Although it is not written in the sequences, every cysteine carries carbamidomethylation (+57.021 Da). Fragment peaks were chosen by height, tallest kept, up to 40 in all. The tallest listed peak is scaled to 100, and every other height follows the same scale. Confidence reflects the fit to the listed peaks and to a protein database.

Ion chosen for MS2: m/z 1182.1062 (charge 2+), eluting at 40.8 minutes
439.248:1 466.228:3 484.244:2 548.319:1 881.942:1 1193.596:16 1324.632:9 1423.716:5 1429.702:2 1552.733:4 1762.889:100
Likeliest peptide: VESVSVPLEVMPSGQFEPLYR
Certainty: very likely
Not ruled out: none
Mods: none; Formula: C107H167N25O33S; Precursor error: +4.2 ppm; Matched intensity: 96%; Bond coverage: 6 of 20; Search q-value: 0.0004; Precursor neutral mass: 2362.198 Da; Stretches of unproven order: V1-V6, P7-L8, P12-E17, P18-R21
Annotated peaks:
548.319: y4
1193.596: y10
1324.632: y11
1423.716: y12
1552.733: y13
1762.889: y15
881.942: y15++
484.244: b5-H2O

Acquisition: The biological source of the sample is Arabidopsis thaliana. Sample conditions: strain: Col-0; time: 2.5 weeks growth; medium: soil, 16 hour photoperiod. Proteolysis was carried out with trypsin. The peptides were measured on Q Exactive.